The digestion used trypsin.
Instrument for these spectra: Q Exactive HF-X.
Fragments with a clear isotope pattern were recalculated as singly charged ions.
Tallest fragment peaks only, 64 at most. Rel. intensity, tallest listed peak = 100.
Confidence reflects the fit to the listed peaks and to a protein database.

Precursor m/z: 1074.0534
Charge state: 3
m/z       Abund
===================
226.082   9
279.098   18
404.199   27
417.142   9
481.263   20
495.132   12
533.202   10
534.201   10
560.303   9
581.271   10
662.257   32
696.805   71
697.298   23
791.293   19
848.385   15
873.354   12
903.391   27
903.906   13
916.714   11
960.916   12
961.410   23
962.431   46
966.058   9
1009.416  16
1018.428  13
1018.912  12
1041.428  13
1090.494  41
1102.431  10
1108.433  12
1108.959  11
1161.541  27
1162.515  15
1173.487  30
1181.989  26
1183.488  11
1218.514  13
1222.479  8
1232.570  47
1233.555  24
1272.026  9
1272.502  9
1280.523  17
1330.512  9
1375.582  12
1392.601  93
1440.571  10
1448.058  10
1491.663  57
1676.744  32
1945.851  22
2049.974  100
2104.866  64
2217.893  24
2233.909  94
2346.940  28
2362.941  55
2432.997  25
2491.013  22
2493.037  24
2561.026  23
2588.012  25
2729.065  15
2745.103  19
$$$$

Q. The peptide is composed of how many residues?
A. It has 26 residues.

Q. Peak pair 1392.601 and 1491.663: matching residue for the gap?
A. The residue mass of valine (V) is 99.068, which matches the gap of 99.062.

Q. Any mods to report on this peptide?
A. The answer is yes: phosphorylation on S4, phosphorylation on S9, carbamidomethylation on C16, carbamidomethylation on C21 and carbamidomethylation on C25.

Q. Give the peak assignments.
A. {"404.20": "y(3) +PC[Carbamidomethyl]K", "560.30": "y(4) +R", "848.39": "y(6) +C[Carbamidomethyl]Q", "962.43": "y(7) +N", "1090.49": "y(8) +Q", "1161.54": "y(9) +A", "581.27": "y(9)++", "1232.57": "y(10) +A", "1392.60": "y(11) +C[Carbamidomethyl]", "696.81": "y(11)++", "1491.66": "y(12) +V", "1676.74": "y(14) +NA", "903.39": "y(15)++ +E", "960.92": "y(16)++ +D", "1018.43": "y(17)++ +D", "279.10": "b(2) +YD", "1375.58": "y(11)-NH3", "1009.42": "y(17)-H2O++", "2104.87": "y(18)-H3PO4", "2233.91": "y(19)-H3PO4", "2362.94": "y(20)-H3PO4", "1181.99": "y(20)-H3PO4++", "2491.01": "y(22)-H3PO4", "534.20": "b(4)-H3PO4", "662.26": "b(6)-H3PO4", "791.29": "b(7)-H3PO4", "961.41": "y(16)++ iso1"}

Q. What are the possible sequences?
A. YDWS[Phospho]GAEES[Phospho]DDENAVC[Carbamidomethyl]AAQNC[Carbamidomethyl]QRPC[Carbamidomethyl]K [almost certain]